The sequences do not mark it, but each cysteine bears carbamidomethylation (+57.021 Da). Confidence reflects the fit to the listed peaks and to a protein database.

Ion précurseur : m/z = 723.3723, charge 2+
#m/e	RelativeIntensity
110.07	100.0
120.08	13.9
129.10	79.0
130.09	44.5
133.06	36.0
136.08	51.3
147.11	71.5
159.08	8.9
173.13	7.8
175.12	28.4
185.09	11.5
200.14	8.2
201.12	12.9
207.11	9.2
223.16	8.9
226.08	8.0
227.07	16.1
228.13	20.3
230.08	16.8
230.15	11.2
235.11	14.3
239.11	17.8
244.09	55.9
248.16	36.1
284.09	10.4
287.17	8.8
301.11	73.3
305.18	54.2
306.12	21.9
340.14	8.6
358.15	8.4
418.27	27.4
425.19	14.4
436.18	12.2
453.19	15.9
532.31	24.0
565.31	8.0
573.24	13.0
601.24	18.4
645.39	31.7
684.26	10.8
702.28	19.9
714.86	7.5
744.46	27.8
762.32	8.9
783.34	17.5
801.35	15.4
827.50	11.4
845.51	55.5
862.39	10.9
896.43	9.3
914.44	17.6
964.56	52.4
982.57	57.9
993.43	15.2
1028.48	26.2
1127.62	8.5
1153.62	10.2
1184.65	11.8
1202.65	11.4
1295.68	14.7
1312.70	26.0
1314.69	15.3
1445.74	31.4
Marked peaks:
y1	147.11
y2	248.16
y3	305.18
y4	418.27
y5	532.31
y6	645.39
y7	744.46
y8	845.51
y9	982.57
y11	1202.65
b2	244.09
b3	301.11
b5	601.24
b6	702.28
b7	801.35
b8	914.44
b9	1028.48
y1-H2O	129.10
y1-NH3	130.09
y2-H2O	230.15
y3-H2O	287.17
y8-H2O	827.50
y9-H2O	964.56
y10-H2O	1127.62
y11-H2O	1184.65
y12-H2O	1312.70
b2-H2O	226.08
b2-NH3	227.07
b3-NH3	284.09
b7-H2O	783.34
b8-H2O	896.43
a5	573.24
parent-NH3++	714.86
parent	1445.74
internal GT	159.08
internal TV-CO	173.13
internal LN-CO	200.14
internal TV	201.12
internal LN	228.13
internal HT	239.11
internal GYH	358.15
imm H	110.07
imm Y	136.08
Top hit: DQGYHTVLNLGTK (confidence 0.99)
Mods: none
Molecular formula: C63H100N18O21
Error: -0.7 ppm
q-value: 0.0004

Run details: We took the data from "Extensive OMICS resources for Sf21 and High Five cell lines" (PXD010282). Organisms in this study: Spodoptera frugiperda and Trichoplusia ni. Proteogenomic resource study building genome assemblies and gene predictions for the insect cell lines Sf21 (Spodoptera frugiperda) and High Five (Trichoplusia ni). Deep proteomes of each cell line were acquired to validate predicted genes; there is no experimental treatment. Sample details: strain: Sf21; material: cells; extract: tryptic peptides, high pH reversed-phase prefractionated; method: MaxQuant Andromeda peak list, HCD FTMS. enzyme=trypsin. The peak lists were processed by MaxQuant, which moves fragments of known charge to their 1+ m/z.